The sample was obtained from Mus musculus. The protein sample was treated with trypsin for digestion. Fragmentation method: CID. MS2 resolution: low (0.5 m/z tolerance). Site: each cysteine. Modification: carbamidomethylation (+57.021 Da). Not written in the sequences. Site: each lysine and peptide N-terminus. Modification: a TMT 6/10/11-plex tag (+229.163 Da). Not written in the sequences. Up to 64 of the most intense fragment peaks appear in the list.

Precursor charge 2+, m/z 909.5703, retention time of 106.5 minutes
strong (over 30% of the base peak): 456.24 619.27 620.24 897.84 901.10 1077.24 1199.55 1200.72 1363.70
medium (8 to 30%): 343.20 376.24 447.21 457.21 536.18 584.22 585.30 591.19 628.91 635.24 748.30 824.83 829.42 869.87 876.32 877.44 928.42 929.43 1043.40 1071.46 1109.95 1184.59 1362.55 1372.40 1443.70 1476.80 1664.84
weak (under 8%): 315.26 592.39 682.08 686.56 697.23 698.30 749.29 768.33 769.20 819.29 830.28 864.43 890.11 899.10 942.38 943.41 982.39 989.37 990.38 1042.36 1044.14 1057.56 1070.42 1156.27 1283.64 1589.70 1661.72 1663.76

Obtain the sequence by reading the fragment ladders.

The neutral mass is 1817.126 Da for the 2+ precursor at m/z 909.5703.

Series: y; read from: C-terminus; start: water plus a proton (19.018):
y1 376.24: +357.22 = K(+229.16)
y2 536.18: +159.94 = C(+57.02)
y3 635.24: +99.06 = V
y4 748.30: +113.06 = L/I
y5 876.32: +128.02 = Q
y6 989.37: +113.05 = L/I
y8 1199.55: +210.18 = a gap consistent with L/I + P
y9 1362.55: +163.00 = Y
Between the last y ion and the whole peptide (MH+): 455.58 = a gap consistent with E + P, or L/I + L/I, after taking off the terminal +229.16

We read the b series from the N-terminus, starting from a proton (1.007):
b1 343.20: +342.19 = L/I with the terminal +229.16
b2 456.24: +113.04 = L/I
b3 619.27: +163.03 = Y
b5 829.42: +210.15 = a gap consistent with L/I + P
b6 942.38: +112.96 = L/I
b7 1070.42: +128.04 = Q

These singly charged ions give only part of the sequence: LLY[gap 210.15]LQLVCK. Each L may be isoleucine.

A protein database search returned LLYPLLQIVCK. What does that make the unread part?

PL accounts for the 210.15 gap (calc. 210.137).
Its calculated mass is 1817.125 Da, and the precursor gives 1817.126.

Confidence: almost certain, 99%
Fragment matches:
376.24: y1 +K
536.18: y2 +C
635.24: y3 +V
748.30: y4 +I
876.32: y5 +Q
989.37: y6 +L
1199.55: y8 +PL
1362.55: y9 +Y
682.08: y9 2+
343.20: b1 +L
456.24: b2 +L
619.27: b3 +Y
829.42: b5 +PL
942.38: b6 +L
1070.42: b7 +Q
698.30: b4-H2O
315.26: a1
591.19: a3
457.21: b2 isotope
830.28: b5 isotope